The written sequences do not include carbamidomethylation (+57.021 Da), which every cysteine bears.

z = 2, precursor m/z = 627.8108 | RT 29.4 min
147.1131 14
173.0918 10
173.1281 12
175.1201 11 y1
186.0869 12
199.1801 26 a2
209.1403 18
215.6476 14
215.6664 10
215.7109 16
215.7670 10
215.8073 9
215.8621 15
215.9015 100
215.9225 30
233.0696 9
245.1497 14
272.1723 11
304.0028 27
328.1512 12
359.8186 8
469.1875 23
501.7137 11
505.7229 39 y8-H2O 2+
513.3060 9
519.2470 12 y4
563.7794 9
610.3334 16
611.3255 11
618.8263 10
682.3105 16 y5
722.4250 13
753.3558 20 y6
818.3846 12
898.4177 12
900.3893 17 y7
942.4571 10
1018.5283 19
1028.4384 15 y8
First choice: LIQM[Oxidation]AYESQR (prob. 99%)
Formula: C53H87N15O18S
Monoisotopic mass: 1253.6074 Da
Mass error: -0.3 ppm
Intensity explained: 24%
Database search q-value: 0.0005
Source protein: Leucine rich repeat and sterile alpha motif containing 1 (LRSAM1, A0AAA9TBE0)
Position in protein: 401-410
Residues whose order the peaks leave open: E7-Q9

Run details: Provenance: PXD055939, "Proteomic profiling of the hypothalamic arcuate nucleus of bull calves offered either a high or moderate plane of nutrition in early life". The sample was obtained from Bos taurus. Sample conditions: material: hypothalamic arcuate nucleus. Proteins were cut into peptides with trypsin. Fragmentation by HCD; spectra measured on Q Exactive HF.